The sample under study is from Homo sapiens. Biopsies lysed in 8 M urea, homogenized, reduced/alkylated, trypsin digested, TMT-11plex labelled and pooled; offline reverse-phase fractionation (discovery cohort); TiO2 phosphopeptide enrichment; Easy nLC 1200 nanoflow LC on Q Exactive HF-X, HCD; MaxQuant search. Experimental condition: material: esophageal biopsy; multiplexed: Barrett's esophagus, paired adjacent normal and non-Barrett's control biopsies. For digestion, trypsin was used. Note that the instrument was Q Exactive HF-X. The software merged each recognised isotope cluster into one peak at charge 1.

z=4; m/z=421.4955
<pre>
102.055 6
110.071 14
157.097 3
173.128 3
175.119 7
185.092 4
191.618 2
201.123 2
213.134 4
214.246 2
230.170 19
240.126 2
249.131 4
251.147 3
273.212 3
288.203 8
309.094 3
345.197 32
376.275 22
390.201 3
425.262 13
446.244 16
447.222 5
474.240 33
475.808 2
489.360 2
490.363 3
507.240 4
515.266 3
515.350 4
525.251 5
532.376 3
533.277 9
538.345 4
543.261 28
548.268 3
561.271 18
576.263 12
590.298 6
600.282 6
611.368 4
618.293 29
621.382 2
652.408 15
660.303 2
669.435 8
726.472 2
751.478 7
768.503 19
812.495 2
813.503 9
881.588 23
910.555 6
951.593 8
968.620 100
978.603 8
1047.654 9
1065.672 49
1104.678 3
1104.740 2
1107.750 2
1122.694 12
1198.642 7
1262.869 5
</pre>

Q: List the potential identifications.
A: [TMT6plex]-DESGPSIVHRK[TMT6plex]
Certainty: 0.99

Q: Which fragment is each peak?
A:
  968.62 y6
  1065.67 y7
  474.24 b2
  345.20 b1
  618.29 b4
  543.26 b3-H2O
  881.59 y5
  376.28 y1
  768.50 y4
  230.17 tag ion
  561.27 b3
  446.24 a2
  652.41 y3-NH3
  110.07 imm H
  1122.69 y8
  1047.65 y7-H2O
  533.28 a3
  669.44 y3
  951.59 y6-NH3
  751.48 y4-NH3
  590.30 a4
  102.06 imm E
  600.28 b4-H2O
  515.35 y2-NH3
  185.09 internal PS
  173.13 internal SI-CO
  157.10 internal PS-CO
  1104.68 y8-H2O
  532.38 y2
  201.12 internal SI
  475.81 y6-H2O++

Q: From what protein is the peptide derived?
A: Actin, cytoplasmic 2 (ACTG1, P63261), residues 363 to 373; number of other genes with the same peptide: 6.

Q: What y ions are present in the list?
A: y1, y2, y3, y4, y5, y6, y7 and y8.

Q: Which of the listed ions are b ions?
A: b1, b2, b3 and b4.

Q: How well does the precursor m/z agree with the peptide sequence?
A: The error is +0.7 ppm relative to the theoretical m/z of 421.4952.